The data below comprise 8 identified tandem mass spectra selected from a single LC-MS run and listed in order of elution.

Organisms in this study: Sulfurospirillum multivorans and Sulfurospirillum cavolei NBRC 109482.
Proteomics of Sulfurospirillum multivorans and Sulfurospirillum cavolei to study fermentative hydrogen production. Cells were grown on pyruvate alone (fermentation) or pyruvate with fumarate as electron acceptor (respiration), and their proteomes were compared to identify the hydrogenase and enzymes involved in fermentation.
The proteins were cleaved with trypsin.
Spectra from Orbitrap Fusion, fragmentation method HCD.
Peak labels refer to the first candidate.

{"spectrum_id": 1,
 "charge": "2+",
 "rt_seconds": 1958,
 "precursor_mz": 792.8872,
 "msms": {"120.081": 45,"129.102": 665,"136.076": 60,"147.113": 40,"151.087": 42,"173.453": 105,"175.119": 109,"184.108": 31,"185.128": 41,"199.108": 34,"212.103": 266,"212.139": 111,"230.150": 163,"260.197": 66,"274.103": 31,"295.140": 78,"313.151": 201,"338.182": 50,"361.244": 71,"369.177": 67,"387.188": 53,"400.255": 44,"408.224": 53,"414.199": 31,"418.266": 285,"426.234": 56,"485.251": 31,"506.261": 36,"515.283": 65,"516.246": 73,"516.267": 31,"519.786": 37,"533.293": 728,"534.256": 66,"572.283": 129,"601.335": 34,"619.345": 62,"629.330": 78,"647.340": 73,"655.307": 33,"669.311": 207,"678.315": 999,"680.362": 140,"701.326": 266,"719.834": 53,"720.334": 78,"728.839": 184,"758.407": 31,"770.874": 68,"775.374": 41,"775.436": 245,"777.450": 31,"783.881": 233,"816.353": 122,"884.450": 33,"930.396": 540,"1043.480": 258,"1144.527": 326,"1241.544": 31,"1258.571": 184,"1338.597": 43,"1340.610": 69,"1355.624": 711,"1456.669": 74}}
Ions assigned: 120.081 immonium F, 136.076 immonium Y, 175.119 y1, 184.108 int. PN-CO, 199.108 int. TP, 212.103 int. PN, 212.139 b2-H2O, 230.150 b2, 295.140 int. TPN-H2O, 313.151 int. TPN, 338.182 y2, 414.199 int. TPNT, 426.234 int. PNTI, 485.251 y3, 572.283 y4, 655.307 int. PNTIND, 669.311 y11-H2O²⁺, 678.315 y11²⁺, 701.326 y5, 719.834 y12-H2O²⁺, 720.334 y12-H2O²⁺ iso1, 728.839 y12²⁺, 783.881 precursor-H2O²⁺, 816.353 y6, 884.450 b8, 930.396 y7, 1043.480 y8, 1144.527 y9, 1241.544 y10-NH3, 1258.571 y10, 1338.597 y11-NH3, 1355.624 y11, 1456.669 y12
Best match: KTPNTINDESFYR
ID confidence: high

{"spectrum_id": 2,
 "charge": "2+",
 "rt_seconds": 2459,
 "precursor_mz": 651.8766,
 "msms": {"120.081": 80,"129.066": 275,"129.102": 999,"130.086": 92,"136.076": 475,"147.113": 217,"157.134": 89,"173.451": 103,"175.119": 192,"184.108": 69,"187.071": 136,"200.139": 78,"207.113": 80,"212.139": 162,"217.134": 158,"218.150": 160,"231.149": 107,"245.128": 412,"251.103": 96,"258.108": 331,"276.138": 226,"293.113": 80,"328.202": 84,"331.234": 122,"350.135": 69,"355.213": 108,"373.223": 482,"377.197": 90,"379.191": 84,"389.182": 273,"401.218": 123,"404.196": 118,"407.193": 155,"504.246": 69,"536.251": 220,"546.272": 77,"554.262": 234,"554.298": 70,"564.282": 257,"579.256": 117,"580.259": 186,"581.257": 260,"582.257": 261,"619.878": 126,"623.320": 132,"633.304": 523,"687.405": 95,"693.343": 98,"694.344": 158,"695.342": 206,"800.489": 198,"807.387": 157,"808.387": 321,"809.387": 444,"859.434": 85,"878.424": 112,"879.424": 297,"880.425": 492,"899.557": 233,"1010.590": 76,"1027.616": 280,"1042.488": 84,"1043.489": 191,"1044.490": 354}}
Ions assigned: 129.102 y1-H2O, 130.086 y1-NH3, 147.113 y1, 200.139 y2-H2O, 212.139 b2-CH4SO, 218.150 y2, 276.138 b2, 331.234 y3, 404.196 b3, 619.878 precursor-CH4SO²⁺, 687.405 y6, 800.489 y7, 859.434 b7, 899.557 y8, 1010.590 y9-NH3, 1027.616 y9
Best match: M[+15.9949]KQVLNEILAK
ID confidence: fairly high

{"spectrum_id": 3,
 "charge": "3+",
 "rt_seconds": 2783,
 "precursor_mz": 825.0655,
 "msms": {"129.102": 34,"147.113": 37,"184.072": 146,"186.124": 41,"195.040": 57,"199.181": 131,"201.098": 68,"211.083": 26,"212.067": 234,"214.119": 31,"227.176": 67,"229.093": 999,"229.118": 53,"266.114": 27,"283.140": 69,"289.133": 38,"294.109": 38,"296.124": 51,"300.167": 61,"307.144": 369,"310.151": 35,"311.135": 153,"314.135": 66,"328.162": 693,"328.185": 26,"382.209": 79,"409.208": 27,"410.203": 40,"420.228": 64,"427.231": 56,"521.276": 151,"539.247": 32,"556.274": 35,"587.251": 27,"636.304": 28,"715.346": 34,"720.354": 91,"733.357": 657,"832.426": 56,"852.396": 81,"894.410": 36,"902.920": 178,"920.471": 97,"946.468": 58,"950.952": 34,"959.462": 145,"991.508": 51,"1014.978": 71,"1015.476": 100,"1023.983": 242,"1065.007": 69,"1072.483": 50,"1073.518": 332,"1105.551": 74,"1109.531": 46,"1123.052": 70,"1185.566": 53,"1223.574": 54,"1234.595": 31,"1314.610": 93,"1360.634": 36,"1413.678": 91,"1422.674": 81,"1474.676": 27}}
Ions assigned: 129.102 y1-H2O, 147.113 y1, 186.124 int. NV-CO, 201.098 a2, 211.083 b2-H2O, 212.067 b2-NH3, 214.119 int. NV, 229.093 b2, 229.118 int. VE, 289.133 y2-H2O, 296.124 int. PDT-H2O, 300.167 a3, 307.144 y2, 310.151 b3-H2O, 311.135 b3-NH3, 314.135 int. PDT, 328.162 b3, 328.185 int. VVE, 410.203 b4-NH3, 420.228 y3, 427.231 b4, 521.276 y4, 539.247 b5-NH3, 556.274 b5, 587.251 int. PDTIC[+57.0215], 636.304 y5, 715.346 y6-H2O, 733.357 y6, 832.426 y7, 852.396 y14²⁺, 894.410 y15-NH3²⁺, 902.920 y15²⁺, 946.468 y8, 950.952 y16-NH3²⁺, 959.462 y16²⁺, 1014.978 y17-H2O²⁺, 1015.476 y17-NH3²⁺, 1023.983 y17²⁺, 1065.007 y18-NH3²⁺, 1073.518 y18²⁺, 1109.531 y9, 1123.052 y19²⁺, 1223.574 y10, 1360.634 y11, 1474.676 y12
Best match: NNVVEITTQNHNYNVPDTIC[+57.0215]K
ID confidence: high

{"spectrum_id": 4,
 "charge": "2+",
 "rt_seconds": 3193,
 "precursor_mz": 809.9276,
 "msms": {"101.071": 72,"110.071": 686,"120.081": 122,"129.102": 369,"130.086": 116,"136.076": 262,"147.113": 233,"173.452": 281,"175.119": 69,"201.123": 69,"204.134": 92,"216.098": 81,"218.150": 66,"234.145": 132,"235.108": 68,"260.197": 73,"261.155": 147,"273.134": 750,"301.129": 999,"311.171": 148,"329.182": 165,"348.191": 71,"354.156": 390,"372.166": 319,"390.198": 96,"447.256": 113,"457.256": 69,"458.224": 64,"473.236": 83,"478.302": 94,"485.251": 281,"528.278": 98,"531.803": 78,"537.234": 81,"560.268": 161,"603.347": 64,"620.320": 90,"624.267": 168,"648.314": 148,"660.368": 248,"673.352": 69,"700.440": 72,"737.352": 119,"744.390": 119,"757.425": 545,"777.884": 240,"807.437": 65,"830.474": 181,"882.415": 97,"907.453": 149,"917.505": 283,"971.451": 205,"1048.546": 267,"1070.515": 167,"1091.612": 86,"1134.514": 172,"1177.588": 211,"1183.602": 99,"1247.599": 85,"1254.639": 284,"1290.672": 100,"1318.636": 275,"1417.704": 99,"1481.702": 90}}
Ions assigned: 101.071 immonium Q, 129.102 y1-H2O, 130.086 y1-NH3, 147.113 y1, 201.123 b2, 234.145 y2, 311.171 b3-H2O, 329.182 b3, 447.256 y4, 458.224 int. SQLE, 603.347 y6, 660.368 y7, 830.474 y9, 917.505 y10, 1048.546 y11, 1177.588 y12, 1290.672 y13
Best match: LSQLEMSGIGGVNVSK
ID confidence: high
Probably mixed in: HYALYYALSM[+15.9949]EGGK, charge 2, m/z 809.88; its peaks: 204.134 y2, 261.155 y3, 301.129 b2, 372.166 b3, 390.198 y4, 485.251 b4, 537.234 y5, 624.267 y6, 648.314 b5, 737.352 y7, 882.415 b7, 971.451 y9, 1134.514 y10, 1247.599 y11, 1318.636 y12, 1481.702 y13

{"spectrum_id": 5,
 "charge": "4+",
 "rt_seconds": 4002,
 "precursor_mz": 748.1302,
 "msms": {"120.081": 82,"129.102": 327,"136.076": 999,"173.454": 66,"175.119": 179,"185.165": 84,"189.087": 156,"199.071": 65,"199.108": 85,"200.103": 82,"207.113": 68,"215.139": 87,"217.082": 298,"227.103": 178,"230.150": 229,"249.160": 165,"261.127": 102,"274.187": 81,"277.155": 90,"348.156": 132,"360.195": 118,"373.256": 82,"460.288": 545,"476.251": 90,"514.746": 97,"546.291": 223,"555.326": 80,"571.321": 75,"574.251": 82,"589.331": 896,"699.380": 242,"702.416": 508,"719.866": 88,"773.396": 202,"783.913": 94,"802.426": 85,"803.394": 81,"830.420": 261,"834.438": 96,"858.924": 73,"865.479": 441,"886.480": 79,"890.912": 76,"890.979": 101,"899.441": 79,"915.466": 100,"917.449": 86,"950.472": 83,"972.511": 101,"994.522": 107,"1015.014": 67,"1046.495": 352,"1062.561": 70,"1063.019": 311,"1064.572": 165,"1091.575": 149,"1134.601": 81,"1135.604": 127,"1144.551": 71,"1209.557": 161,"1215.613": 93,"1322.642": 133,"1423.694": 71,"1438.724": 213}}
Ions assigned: 136.076 immonium Y, 175.119 y1, 189.087 int. ES-CO, 199.071 int. ES-H2O, 199.108 int. PE-CO, 215.139 int. IT, 217.082 int. ES, 227.103 int. PE, 230.150 int. TK, 249.160 int. YI-CO, 274.187 y2, 277.155 int. YI, 348.156 int. PYS, 373.256 y3, 460.288 y4, 476.251 int. KPYS, 514.746 b10-H2O²⁺, 546.291 y9²⁺, 555.326 b5, 571.321 y5-H2O, 574.251 int. PYSPE, 589.331 y5, 699.380 b7, 702.416 y6, 719.866 y12²⁺, 783.913 y13²⁺, 802.426 a8, 830.420 b8, 834.438 y14²⁺, 865.479 y7, 890.979 y15²⁺, 899.441 b9-H2O, 917.449 b9, 972.511 y16²⁺, 994.522 y8, 1046.495 b10, 1063.019 b19²⁺, 1091.575 y9, 1144.551 b20²⁺, 1209.557 b11, 1322.642 b12, 1423.694 b13, 1438.724 y12
Best match: LRGVESGMSEYITKPYSPEYLESVVR
ID confidence: high

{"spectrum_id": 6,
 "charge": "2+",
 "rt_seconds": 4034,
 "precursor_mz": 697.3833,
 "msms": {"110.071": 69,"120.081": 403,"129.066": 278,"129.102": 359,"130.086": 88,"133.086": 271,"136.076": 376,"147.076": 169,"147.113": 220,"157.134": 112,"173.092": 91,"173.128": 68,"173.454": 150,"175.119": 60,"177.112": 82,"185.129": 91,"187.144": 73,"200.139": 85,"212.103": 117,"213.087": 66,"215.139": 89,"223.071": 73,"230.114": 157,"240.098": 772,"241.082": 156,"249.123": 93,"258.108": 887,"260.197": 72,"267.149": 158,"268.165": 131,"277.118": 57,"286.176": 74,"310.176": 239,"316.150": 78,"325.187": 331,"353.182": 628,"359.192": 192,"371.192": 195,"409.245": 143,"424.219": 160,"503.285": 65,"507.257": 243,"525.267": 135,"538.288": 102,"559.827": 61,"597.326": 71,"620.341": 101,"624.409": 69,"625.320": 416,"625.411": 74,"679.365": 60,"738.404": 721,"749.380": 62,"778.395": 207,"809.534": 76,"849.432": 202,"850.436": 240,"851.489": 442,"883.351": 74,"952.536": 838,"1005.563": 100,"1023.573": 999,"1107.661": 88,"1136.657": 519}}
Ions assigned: 129.102 y1-H2O, 130.086 y1-NH3, 136.076 immonium Y, 147.113 y1, 157.134 int. IA-CO, 173.092 int. AT, 185.129 int. IA, 187.144 int. TI-CO, 215.139 int. TI, 230.114 a2, 240.098 b2-H2O, 241.082 b2-NH3, 258.108 b2, 268.165 int. IAT-H2O, 286.176 int. IAT, 310.176 y2, 316.150 int. SEV, 353.182 b3-H2O, 371.192 b3, 409.245 y3, 424.219 b4-H2O, 503.285 y9-H2O²⁺, 525.267 b5-H2O, 538.288 y4, 559.827 y10-H2O²⁺, 625.320 y5, 738.404 y6, 851.489 y7, 952.536 y8, 1005.563 y9-H2O, 1023.573 y9, 1136.657 y10
Best match: EQIATILSEVYK
ID confidence: high

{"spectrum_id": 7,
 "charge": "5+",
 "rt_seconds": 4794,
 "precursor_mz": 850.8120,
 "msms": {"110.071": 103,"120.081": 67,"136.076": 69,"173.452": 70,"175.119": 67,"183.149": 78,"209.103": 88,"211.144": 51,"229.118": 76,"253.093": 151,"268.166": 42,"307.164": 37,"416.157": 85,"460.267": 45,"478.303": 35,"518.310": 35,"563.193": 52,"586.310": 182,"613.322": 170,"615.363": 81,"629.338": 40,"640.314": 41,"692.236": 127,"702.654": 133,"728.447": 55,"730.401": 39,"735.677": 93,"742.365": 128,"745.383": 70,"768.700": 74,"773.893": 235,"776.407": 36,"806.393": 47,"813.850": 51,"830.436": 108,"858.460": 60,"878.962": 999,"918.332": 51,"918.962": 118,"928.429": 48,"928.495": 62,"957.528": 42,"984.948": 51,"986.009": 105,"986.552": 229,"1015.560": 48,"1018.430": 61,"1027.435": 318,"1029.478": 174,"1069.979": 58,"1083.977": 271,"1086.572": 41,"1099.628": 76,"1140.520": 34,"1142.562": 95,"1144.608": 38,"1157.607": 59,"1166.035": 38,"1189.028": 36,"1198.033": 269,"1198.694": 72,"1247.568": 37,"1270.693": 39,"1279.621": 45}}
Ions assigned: 110.071 immonium H, 120.081 immonium F, 136.076 immonium Y, 175.119 y1, 183.149 int. PL-CO, 211.144 int. PL, 229.118 int. ID, 253.093 b2, 268.166 int. PLG, 307.164 y5²⁺, 416.157 b3, 478.303 int. PLGPL, 563.193 b4, 586.310 y16³⁺, 613.322 y5, 615.363 int. PLGPLH, 640.314 y11²⁺, 692.236 b5, 742.365 y6, 745.383 y13²⁺, 773.893 y14²⁺, 813.850 b12²⁺, 830.436 y15²⁺, 878.962 y16²⁺, 918.332 b7, 928.429 y8, 928.495 y17²⁺, 986.009 y18²⁺, 1018.430 b17-H2O²⁺, 1027.435 b17²⁺, 1029.478 y9, 1083.977 b18²⁺, 1140.520 b19²⁺, 1142.562 y10, 1189.028 b20-H2O²⁺, 1198.033 b20²⁺, 1247.568 b21²⁺, 1279.621 y11
Best match: DHYM[+15.9949]EPEYEFLRPEGSGIIDVPLGPLHITADEPGHFR
ID confidence: high
Probably mixed in: TIC[+57.0215]SIC[+57.0215]SAGC[+57.0215]GIIAEVQNGVWVR, charge 3, m/z 850.75; its peaks: 460.267 y3, 730.401 y6, 858.460 y7, 957.528 y8, 1086.572 y9, 1157.607 y10, 1270.693 y11

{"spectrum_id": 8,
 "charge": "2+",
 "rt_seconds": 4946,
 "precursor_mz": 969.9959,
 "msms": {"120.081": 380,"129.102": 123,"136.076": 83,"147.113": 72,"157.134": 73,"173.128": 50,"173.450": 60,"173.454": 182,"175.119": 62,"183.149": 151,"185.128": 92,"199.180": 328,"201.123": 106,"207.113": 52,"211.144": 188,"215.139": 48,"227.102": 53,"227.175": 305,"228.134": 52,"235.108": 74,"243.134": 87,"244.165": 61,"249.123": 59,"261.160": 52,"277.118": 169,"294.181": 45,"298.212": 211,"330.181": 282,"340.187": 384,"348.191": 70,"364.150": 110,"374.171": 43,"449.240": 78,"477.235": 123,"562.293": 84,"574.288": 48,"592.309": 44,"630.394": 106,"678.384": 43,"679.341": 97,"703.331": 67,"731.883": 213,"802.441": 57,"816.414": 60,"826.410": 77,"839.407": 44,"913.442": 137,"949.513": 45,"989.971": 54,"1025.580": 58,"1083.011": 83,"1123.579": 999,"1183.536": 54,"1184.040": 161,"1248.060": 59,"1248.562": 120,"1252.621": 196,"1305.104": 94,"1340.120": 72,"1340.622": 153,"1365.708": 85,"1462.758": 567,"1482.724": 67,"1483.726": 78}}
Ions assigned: 120.081 immonium F, 129.102 y1-H2O, 147.113 y1, 173.128 a2, 183.149 int. PL-CO, 201.123 b2, 207.113 int. SF-CO, 211.144 int. PL, 215.139 int. LE-CO, 227.102 int. EP, 235.108 int. SF, 243.134 int. LE, 244.165 y2, 249.123 int. FE-CO, 277.118 int. FE, 330.181 b3-H2O, 340.187 int. EPL, 348.191 b3, 364.150 int. SFE, 374.171 int. FEP, 449.240 a4, 477.235 b4, 562.293 y10²⁺, 574.288 b5, 592.309 y5, 679.341 y6, 731.883 y13²⁺, 816.414 b7, 826.410 y7, 913.442 y8, 1123.579 y10, 1252.621 y11, 1365.708 y12, 1462.758 y13
Best match: ISFEPLEPLSFSFNSPK
ID confidence: high